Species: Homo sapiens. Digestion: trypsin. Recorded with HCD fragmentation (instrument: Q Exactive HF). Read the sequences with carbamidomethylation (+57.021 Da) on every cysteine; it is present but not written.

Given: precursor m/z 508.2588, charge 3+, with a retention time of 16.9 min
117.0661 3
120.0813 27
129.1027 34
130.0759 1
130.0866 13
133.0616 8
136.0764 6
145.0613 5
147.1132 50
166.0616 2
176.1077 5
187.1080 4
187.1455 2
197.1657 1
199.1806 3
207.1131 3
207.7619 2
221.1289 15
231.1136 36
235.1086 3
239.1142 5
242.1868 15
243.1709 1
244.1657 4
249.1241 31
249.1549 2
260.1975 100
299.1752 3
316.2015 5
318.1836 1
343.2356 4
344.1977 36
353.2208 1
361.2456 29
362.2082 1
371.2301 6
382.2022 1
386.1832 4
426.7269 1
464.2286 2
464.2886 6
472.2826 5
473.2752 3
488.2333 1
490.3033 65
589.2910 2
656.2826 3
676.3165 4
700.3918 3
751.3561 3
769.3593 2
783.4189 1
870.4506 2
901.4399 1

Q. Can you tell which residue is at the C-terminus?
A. Lysine, i.e. K.

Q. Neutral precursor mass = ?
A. 1521.755 Da, obtained as 3 × (m/z − 1.00728).

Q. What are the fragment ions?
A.
147.1132  y1 +K
244.1657  y2 +P
187.1080  y3 2+ +E
488.2333  y4 +D
589.2910  y5 +T
676.3165  y6 +S
472.2826  b4
700.3918  b6 +ID
129.1027  y1-H2O
130.0866  y1-NH3
120.0813  F immonium

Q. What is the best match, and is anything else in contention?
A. KTEIIDFSTDEPK (secure, 99%)

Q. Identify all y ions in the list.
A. y1, y2, y3, y4, y5 and y6.

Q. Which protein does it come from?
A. Protein FAM204A (FAM204A, Q9H8W3), residues 43 to 55.